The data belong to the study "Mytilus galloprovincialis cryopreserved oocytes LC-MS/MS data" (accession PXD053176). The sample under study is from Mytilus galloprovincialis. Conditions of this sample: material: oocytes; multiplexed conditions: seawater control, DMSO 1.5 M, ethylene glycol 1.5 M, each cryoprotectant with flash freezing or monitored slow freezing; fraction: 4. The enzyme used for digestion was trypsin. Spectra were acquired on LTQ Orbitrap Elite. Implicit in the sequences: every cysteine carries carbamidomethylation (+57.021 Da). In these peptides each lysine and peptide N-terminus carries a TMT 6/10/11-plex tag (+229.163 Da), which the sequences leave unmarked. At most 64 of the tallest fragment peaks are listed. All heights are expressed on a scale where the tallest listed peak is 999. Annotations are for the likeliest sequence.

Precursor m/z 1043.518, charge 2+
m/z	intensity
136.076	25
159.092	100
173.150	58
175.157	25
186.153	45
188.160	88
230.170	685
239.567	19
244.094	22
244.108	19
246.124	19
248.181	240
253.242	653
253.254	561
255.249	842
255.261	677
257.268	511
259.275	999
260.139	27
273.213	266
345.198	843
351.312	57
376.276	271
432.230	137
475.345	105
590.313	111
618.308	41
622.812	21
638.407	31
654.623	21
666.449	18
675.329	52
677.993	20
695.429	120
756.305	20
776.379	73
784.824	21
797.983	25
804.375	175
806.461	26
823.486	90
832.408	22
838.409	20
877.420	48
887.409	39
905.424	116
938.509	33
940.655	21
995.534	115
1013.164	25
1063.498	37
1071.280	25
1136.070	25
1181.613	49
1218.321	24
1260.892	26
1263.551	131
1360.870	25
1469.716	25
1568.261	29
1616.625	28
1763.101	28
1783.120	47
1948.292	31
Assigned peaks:
376.276	y1
475.345	y2
638.407	y3
695.429	y4
823.486	y5
938.509	y6
995.534	y7
1181.613	y8
345.198	b1
432.230	b2
618.308	b3
675.329	b4
804.375	b5
905.424	b6
1263.551	b9
806.461	y5-NH3
887.409	b6-H2O
590.313	a3
776.379	a5
877.420	a6
136.076	imm. Y
159.092	imm. W
230.170	tag ion
Sequence: N[Deamidated]SWGETWGDQGYVK
Reliability: 99%
Lower-ranked matches: none
PTMs: deamidation on N1
Monoisotopic mass: 2085.0209 Da
Intensity explained: 37%
Cleavages seen: 13 of 13
Protein's organism: Mytilus galloprovincialis
Observed mass: 2085.021 Da
Order not shown by the fragments: none